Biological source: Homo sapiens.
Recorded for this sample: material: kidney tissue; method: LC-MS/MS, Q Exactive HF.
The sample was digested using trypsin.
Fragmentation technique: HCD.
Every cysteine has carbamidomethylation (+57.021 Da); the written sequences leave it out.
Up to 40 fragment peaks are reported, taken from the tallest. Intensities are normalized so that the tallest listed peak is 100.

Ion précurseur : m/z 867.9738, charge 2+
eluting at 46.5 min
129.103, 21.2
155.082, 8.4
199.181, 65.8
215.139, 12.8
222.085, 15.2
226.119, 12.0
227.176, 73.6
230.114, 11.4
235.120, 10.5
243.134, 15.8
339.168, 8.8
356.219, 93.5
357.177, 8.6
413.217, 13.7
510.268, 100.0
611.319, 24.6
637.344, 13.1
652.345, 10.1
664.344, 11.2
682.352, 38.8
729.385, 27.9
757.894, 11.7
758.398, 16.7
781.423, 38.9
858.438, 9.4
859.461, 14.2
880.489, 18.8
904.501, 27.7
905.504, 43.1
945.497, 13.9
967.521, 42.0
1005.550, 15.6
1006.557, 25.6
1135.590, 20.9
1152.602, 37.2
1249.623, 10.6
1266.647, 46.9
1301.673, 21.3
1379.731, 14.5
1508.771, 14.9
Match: IIEINGQSVVATPHEK, very high
Elemental formula: C76H127N21O25
Theoretical neutral mass: 1733.9312 Da
Mass error: +1.1 ppm
Organism: Homo sapiens
Residues the ladder does not order: G6-Q7, H14-K16
Assignments:
y1-H2O	129.103
a2	199.181
internal IE-CO	215.139
b2	227.176
internal PH	235.120
internal IE	243.134
internal EIN-H2O	339.168
b3	356.219
internal EIN	357.177
y3	413.217
y4	510.268
y5	611.319
y6-H2O	664.344
y6	682.352
y7	781.423
parent-NH3++	859.461
y8	880.489
y9	967.521
y11	1152.602
y12-NH3	1249.623
y12	1266.647
y13	1379.731
y14	1508.771